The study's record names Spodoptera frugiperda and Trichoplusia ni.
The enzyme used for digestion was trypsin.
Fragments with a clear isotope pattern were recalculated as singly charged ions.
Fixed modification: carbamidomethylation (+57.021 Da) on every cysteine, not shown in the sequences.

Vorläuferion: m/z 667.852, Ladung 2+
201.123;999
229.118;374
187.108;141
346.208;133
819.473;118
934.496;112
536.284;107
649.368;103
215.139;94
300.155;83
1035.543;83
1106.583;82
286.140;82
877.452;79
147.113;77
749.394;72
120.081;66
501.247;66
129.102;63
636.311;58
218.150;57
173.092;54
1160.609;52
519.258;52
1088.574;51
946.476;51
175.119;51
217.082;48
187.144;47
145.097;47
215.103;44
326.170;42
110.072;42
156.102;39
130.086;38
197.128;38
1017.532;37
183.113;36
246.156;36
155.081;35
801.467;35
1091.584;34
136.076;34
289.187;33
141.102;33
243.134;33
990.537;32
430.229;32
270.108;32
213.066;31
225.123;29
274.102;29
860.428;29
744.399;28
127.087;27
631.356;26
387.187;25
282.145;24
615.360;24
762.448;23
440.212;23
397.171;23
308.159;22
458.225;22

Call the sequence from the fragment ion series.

The precursor appears at m/z 667.852 with charge 2+; its neutral mass is 1333.689 Da.

y ladder as read from the C-terminus, with water plus a proton (19.018) as the base:
y1 147.113: +128.095 = K
y2 218.150: +71.037 = A
y3 289.187: +71.037 = A
y4 346.208: +57.021 = G
y5 536.284: +190.076 = W(+3.99)
y6 649.368: +113.084 = L/I
y7 762.448: +113.080 = L/I
y8 819.473: +57.025 = G
y9 934.496: +115.023 = D
y10 1035.543: +101.047 = T
y11 1106.583: +71.040 = A
The last y ion falls 228.11 short of MH+, which corresponds to a gap that may be D + L/I, or E + V (this step gives no order)

b fragments, read from the N-terminus, starting with one proton (1.007):
b2 229.118: +228.111 = a gap that may be D + L/I, or E + V, or M + P (this step gives no order)
b3 300.155: +71.037 = A

Partial sequence: [228.111 Da]ATDGLLW(kyn)GAAK. Any L could be I.

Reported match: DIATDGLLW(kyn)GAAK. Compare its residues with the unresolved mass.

- DI: calculated 228.111, observed 228.111
The whole peptide comes to 1333.688 Da, against 1333.689 measured.

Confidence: highly likely, 90%
Peak labels: 201.123: a_2; 229.118: b_2; 346.208: y_4; 819.473: y_8; 934.496: y_9; 536.284: y_5; 649.368: y_6; 300.155: b_3; 1035.543: y_10; 1106.583: y_11; 286.140: int(DGL); 147.113: y_1; 129.102: y_1-H2O; 218.150: y_2; 173.092: int(AT); 519.258: y_5-NH3; 1088.574: y_11-H2O; 217.082: int(TD); 145.097: int(AT-CO); 130.086: y_1-NH3; 1017.532: y_10-H2O; 155.081: int(AT-H2O); 289.187: y_3; 274.102: int(TDG); 387.187: int(TDGL); 282.145: b_3-H2O; 762.448: y_7